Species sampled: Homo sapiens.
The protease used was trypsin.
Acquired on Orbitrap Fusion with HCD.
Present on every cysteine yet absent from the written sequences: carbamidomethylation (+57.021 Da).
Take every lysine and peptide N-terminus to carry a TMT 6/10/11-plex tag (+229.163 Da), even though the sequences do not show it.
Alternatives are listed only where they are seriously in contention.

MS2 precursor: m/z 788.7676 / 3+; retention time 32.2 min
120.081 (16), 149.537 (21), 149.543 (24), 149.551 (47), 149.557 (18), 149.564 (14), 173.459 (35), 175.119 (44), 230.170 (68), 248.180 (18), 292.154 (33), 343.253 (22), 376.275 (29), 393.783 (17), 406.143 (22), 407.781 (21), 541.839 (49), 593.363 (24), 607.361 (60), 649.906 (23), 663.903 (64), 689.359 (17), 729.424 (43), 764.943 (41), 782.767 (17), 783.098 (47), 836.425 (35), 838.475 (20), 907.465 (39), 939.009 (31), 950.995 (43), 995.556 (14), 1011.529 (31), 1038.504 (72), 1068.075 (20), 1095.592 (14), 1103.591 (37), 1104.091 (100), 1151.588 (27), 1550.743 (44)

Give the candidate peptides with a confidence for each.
{"INKPGNMIMAFSNLAER": "very strong, 99%"}

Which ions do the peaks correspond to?
y1 175.119, y6 689.359, y7 836.425, y8 907.465, y9 1038.504, y10 1151.588, y14 1550.743, y16(2+) 1011.529, b1 343.253, b3(2+) 407.781, b6(2+) 541.839, b7(2+) 607.361, b8(2+) 663.903, b9(2+) 729.424, b10(2+) 764.943, b11(2+) 838.475, b13(2+) 939.009, b14(2+) 995.556, b16(2+) 1095.592, p-H2O(3+) 782.767, p-NH3(3+) 783.098, immonium F 120.081, whole tag 230.170

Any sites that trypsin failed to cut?
Missed sites: 0.

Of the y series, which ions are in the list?
y1, y6, y7, y8, y9, y10, y14 and y16.

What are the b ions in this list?
b1, b3, b6, b7, b8, b9, b10, b11, b13, b14 and b16.